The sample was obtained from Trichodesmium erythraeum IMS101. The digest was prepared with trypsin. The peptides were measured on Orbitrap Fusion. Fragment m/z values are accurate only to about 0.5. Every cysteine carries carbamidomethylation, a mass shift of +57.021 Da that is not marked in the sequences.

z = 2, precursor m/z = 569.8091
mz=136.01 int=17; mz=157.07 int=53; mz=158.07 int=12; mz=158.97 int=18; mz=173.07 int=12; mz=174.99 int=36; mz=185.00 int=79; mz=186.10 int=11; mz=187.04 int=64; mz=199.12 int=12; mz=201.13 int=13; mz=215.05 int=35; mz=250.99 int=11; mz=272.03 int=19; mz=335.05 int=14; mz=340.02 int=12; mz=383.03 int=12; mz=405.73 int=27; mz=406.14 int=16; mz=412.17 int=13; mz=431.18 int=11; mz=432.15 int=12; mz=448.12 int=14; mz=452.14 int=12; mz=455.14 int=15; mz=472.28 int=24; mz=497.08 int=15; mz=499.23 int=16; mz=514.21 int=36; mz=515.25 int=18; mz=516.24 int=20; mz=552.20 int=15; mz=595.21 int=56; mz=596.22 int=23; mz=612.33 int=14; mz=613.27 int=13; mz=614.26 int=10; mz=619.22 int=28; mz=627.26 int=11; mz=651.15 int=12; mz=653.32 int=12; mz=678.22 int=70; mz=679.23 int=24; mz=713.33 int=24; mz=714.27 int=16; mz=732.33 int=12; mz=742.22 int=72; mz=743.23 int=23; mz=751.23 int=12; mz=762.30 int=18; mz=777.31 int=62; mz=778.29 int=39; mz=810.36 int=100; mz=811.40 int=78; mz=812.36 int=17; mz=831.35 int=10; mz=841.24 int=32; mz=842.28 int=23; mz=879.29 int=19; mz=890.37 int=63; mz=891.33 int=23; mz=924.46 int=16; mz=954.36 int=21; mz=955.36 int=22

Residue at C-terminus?
It is arginine (R).

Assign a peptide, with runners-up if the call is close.
ALLVM(+15.99)FICR
Estimated probability: 0.99
Alternative assignments: none in contention

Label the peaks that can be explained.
{"a2": 157.07, "y1": 174.99, "b2": 185.00, "y2": 335.05, "y3": 448.12, "a5": 516.24, "y4": 595.21, "y4 iso1": 596.22, "y5": 742.22, "y5 iso1": 743.23, "y6": 841.24, "y7": 954.36}

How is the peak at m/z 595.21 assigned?
That peak, m/z 595.21, is y4: the last 4 residues (FICR), charge 1+.

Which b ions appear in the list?
b2.

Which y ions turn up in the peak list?
y1, y2, y3, y4, y5, y6 and y7.